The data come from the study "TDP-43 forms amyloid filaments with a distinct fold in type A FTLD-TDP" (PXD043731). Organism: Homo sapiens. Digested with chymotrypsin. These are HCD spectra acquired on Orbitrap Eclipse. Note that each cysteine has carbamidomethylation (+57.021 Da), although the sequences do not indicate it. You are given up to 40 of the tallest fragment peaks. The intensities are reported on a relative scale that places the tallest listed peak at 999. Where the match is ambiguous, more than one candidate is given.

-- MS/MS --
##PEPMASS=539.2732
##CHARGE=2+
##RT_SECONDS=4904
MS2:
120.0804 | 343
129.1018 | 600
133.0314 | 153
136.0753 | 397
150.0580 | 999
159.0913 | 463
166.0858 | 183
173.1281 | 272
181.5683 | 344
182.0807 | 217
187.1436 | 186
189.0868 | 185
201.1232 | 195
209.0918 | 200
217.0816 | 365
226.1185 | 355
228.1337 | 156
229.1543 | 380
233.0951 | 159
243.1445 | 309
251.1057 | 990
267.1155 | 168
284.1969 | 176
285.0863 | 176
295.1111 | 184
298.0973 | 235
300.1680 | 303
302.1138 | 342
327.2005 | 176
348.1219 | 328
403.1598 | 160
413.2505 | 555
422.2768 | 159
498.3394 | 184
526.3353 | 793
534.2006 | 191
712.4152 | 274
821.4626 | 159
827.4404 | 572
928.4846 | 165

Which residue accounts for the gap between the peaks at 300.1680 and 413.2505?
Peak-to-peak difference 113.0825; matches leucine or isoleucine (L/I), residue mass 113.0841.

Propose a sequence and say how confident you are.
NKGLIWDTM
Confidence in the match: secure, 99%

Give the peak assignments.
150.0580 (y1) | 251.1057 (y2) | 526.3353 (b5) | 827.4404 (b7) | 413.2505 (b4) | 159.0913 (Imm-W) | 217.0816 (internal DT) | 226.1185 (b2-NH3) | 302.1138 (internal WD) | 348.1219 (y3-H2O) | 243.1445 (b2) | 300.1680 (b3) | 712.4152 (b6) | 534.2006 (y4-H2O) | 189.0868 (internal DT-CO) | 498.3394 (a5) | 284.1969 (internal GLI) | 928.4846 (b8) | 403.1598 (internal WDT) | 233.0951 (y2-H2O)

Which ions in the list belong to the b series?
b2, b3, b4, b5, b6, b7 and b8.